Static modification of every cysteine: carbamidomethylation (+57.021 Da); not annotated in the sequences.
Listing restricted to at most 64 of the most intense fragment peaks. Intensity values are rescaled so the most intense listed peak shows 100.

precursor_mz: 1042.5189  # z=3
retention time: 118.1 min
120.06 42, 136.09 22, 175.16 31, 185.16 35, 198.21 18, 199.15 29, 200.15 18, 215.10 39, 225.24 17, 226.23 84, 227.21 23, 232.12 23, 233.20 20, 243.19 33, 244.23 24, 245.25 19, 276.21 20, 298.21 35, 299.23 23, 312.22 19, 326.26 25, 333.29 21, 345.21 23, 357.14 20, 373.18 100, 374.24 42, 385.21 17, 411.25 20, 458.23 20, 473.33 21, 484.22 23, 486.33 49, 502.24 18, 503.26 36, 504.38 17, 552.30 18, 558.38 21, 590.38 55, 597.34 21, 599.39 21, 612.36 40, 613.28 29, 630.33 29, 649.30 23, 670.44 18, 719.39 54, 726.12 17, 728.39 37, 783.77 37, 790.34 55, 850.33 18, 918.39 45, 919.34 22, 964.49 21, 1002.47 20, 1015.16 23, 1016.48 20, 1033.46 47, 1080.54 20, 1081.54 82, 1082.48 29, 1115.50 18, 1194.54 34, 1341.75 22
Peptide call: ELGSNEPFQLLETTPQFIYQAQ[Deamidated]SGLTGR
ID confidence: 99%
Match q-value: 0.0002
Residues whose order the peaks leave open: E1-L2, G3-E6, P7-Q9, L11-T14, P15-Q16, G24-L25
Fragment ions: y10 at 1081.54 | y8 at 790.34 | y6 at 590.38 | y7 at 719.39 | y5-NH3 at 486.33 | y9 at 918.39 | immonium F at 120.06 | a2 or y2-NH3 at 215.10 | y14++ at 783.77 | y5 at 503.26 | y11 at 1194.54 | b2 at 243.19 | y1 at 175.16 | b6 at 630.33 | y10 M+1 at 1082.48 | y2 at 232.12 | b5-NH3 at 484.22 | y12 at 1341.75 | immonium Y at 136.09 | y9 M+1 at 919.34 | y3 at 333.29 | b9 at 1002.47 | b10 at 1115.50

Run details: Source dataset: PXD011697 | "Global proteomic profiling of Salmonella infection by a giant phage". Conditions of this sample: organism: Salmonella enterica serovar Typhimurium; material: cells; medium: M9CA medium with glucose. The peptides result from digestion with trypsin. The instrument used was Orbitrap Fusion Lumos. The fragment scans are low resolution (about ±0.5 m/z).